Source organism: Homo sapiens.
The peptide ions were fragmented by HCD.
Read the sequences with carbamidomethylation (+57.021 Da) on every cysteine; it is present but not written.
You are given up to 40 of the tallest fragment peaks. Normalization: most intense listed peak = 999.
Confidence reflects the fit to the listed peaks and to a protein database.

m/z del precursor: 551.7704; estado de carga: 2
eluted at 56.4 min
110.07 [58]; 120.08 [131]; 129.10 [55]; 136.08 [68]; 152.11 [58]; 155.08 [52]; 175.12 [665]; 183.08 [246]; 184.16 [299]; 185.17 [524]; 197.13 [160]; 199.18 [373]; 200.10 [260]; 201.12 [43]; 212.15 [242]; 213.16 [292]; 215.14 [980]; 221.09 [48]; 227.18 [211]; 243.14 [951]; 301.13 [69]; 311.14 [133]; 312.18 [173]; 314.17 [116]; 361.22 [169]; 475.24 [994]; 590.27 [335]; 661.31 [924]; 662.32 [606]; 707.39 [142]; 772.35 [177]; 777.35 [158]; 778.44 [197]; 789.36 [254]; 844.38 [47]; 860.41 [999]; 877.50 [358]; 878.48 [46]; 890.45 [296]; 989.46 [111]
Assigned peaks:
175.12	y1
312.18	y2
475.24	y3
590.27	y4
661.31	y5
789.36	y6
860.41	y7
989.46	y8
243.14	b2
314.17	b3
772.35	y6-NH3
215.14	a2
200.10	int AQ
301.13	int YH
110.07	imm. H
136.08	imm. Y
Leading candidate: LEAQADYHR
Reliability: 99%
PTMs: none
Error: +5.4 ppm
Backbone bonds with an ion: 8 of 8
Protein: Rho GTPase-activating protein 17 (ARHGAP17, Q68EM7)
Species: Homo sapiens
Neutral mass: 1101.526 Da
Residues whose order the peaks leave open: none